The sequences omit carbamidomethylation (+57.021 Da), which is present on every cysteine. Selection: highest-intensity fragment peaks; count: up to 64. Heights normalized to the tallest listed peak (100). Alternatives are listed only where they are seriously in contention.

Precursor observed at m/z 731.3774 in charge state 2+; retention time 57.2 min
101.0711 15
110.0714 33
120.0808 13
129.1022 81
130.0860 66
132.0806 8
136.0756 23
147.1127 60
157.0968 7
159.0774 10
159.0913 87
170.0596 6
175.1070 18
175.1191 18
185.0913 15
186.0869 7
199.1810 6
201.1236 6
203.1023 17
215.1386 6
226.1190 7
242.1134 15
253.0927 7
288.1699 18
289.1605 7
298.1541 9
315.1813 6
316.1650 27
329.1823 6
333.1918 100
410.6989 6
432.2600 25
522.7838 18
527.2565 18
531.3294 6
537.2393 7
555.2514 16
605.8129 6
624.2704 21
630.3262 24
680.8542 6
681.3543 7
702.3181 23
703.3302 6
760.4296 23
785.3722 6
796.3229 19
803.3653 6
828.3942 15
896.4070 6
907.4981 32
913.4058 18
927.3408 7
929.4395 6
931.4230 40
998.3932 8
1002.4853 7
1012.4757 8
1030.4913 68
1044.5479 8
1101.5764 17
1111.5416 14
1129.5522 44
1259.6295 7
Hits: {"TTGTGHFTQVVWK": "99%"}
Modified residues: none
Elemental formula: C67H100N18O19
Precursor error: -0.7 ppm
Cleavages seen: 11 of 12
Peak labels: 101.0711 Imm-Q, 110.0714 Imm-H, 120.0808 Imm-F, 129.1022 y1-H2O, 130.0860 y1-NH3, 147.1127 y1, 159.0774 internal-TG, 159.0913 Imm-W, 175.1070 a2, 185.0913 b2-H2O, 203.1023 b2, 242.1134 b3-H2O, 315.1813 y2-H2O, 316.1650 y2-NH3, 329.1823 internal-TQV, 333.1918 y2, 432.2600 y3, 522.7838 y8^2, 527.2565 a6, 531.3294 y4, 537.2393 b6-H2O, 555.2514 b6, 630.3262 y11^2, 680.8542 y12^2, 681.3543 y12^2 isotope, 702.3181 b7, 760.4296 y6, 803.3653 b8, 907.4981 y7, 913.4058 b9-H2O, 931.4230 b9, 1012.4757 b10-H2O, 1030.4913 b10, 1044.5479 y8, 1101.5764 y9, 1111.5416 b11-H2O, 1129.5522 b11, 1259.6295 y11

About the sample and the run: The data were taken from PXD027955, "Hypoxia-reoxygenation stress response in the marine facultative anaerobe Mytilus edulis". Taxonomy: Mytilus edulis. Sample details: material: digestive gland mitochondria; extract: phosphoprotein enrichment; treatment: hypoxia-reoxygenation (10 min anoxia, 15 min reoxygenation). Protease for the digest: trypsin. Mass spectrometer: Q Exactive.